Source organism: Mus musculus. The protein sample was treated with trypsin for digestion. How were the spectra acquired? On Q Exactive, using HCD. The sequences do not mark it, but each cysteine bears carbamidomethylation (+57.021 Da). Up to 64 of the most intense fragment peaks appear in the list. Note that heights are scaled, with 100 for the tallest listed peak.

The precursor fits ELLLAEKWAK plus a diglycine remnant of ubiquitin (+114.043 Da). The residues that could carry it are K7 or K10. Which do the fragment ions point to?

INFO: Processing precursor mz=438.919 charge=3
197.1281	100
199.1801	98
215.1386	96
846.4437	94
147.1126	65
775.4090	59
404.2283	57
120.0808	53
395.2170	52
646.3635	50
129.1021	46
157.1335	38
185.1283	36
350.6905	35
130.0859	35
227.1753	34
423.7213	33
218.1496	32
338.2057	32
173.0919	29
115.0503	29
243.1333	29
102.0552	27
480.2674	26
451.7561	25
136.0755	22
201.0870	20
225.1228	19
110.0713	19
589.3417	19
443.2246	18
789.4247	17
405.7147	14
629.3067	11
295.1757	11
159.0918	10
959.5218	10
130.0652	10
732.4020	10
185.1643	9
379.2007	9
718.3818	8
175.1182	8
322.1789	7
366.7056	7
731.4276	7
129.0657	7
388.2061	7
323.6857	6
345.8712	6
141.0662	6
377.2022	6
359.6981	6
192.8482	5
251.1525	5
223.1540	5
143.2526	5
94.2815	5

The evidence from y1 at 147.1126, y2 at 218.1496 and y3 at 404.2283 fits K7 and not K10. Modification site K7, peptide ELLLAEK(+114.04)WAK.

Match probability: 0.99
Marked peaks: y1 at 147.1126, y2 at 218.1496, y3 at 404.2283, y4 at 646.3635, y4++ at 323.6857, y5 at 775.4090, y5++ at 388.2061, y6 at 846.4437, y6++ at 423.7213, y7 at 959.5218, y7++ at 480.2674, b2 at 243.1333, y1-H2O at 129.1021, y1-NH3 at 130.0859, y5-H2O++ at 379.2007, b2-H2O at 225.1228, b3-H2O at 338.2057, a1 at 102.0552, a2 at 215.1386, LA-CO internal at 157.1335, AE-CO internal at 173.0919, LA internal at 185.1283, LL-CO internal at 199.1801, AE internal at 201.0870, LL internal at 227.1753, AEK(+114.04) internal at 443.2246, Imm-W at 159.0918